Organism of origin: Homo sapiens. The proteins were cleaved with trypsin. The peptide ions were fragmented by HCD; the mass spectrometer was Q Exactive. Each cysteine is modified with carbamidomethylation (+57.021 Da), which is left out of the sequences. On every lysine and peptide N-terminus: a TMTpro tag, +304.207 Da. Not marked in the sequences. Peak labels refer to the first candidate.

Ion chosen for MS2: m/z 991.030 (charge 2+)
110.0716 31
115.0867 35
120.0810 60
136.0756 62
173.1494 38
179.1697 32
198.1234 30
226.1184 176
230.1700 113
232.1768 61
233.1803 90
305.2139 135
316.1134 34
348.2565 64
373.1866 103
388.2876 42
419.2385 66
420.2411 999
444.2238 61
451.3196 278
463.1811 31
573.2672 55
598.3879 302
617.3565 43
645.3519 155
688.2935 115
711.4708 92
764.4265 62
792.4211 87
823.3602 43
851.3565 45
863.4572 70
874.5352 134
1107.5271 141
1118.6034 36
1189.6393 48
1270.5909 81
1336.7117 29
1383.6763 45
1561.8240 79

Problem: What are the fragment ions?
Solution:
420.2411  b1
598.3879  y2
451.3196  y1
226.1184  internal PQ
645.3519  b3
1107.5271  b7
305.2139  tag ion
874.5352  y4
688.2935  internal PQFAED
373.1866  internal PQF
711.4708  y3
792.4211  b4
1270.5909  b8
1561.8240  y10
863.4572  b5
136.0756  Y immonium
764.4265  a4
444.2238  internal PQFA
120.0810  F immonium
573.2672  internal PQFAE
1189.6393  y7
1383.6763  b9
617.3565  a3
1118.6034  y6
316.1134  internal AED
463.1811  internal FAED
198.1234  internal PQ-CO
1336.7117  y8

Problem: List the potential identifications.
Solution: DPQFAEDYIFK
Certainty: very high, 99%

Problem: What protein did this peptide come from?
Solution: 5'-3' exoribonuclease 2 (XRN2, Q9H0D6), residues 757 to 767.

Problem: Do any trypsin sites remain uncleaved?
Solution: Missed cleavages: none.

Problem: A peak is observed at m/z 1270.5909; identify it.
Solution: You are looking at b8 at m/z 1270.5909, which corresponds to the first 8 residues (DPQFAEDY), charge 1+.

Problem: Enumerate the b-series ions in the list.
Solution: b1, b3, b4, b5, b7, b8 and b9.